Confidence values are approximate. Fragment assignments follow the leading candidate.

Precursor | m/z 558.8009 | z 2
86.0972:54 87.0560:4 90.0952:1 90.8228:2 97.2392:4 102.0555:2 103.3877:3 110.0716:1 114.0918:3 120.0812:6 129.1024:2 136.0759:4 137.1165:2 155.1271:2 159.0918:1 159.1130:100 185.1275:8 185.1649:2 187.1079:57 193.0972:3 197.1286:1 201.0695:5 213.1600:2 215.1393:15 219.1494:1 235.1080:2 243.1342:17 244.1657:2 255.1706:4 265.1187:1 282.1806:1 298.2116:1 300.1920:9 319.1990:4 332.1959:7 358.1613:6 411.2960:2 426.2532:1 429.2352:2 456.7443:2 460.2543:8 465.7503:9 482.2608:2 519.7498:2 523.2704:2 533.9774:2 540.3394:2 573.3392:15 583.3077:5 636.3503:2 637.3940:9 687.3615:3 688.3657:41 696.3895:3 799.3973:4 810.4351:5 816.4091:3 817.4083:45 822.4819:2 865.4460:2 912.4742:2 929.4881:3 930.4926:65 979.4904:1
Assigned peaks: 185.13 -> y1 +R(+10) | 332.20 -> y2 +F | 460.25 -> y3 +Q | 573.34 -> y4 +L | 688.37 -> y5 +D | 817.41 -> y6 +E | 930.49 -> y7 +L | 465.75 -> y7++ | 187.11 -> b2 +SV | 300.19 -> b3 +L | 429.24 -> b4 +E | 799.40 -> y6-H2O | 912.47 -> y7-H2O | 456.74 -> y7-H2O++ | 282.18 -> b3-H2O | 159.11 -> a2 | 185.16 -> int. VL-CO | 213.16 -> int. VL | 215.14 -> int. LE-CO | 243.13 -> int. LE | 358.16 -> int. LED | 86.10 -> immonium L/I | 102.06 -> immonium E | 120.08 -> immonium F
Plausible peptides:
1. SVLEDLQFR(+10) (0.99)
Mods: a heavy SILAC label on R9; Formula: C43[13C]6H79N9[15N]4O16; Precursor error: +2.0 ppm; Intensity explained: 82%; Cleavages seen: 7 of 8; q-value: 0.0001; Neutral mass: 1115.587 Da

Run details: The biological source of the sample is Drosophila melanogaster. The sample: strain: S2R+; material: cells; silac mix: Hakai knockdown (heavy) vs lacZ control knockdown (light), forward. The proteins had been digested by trypsin. Instrument and fragmentation method: Q Exactive Plus, HCD.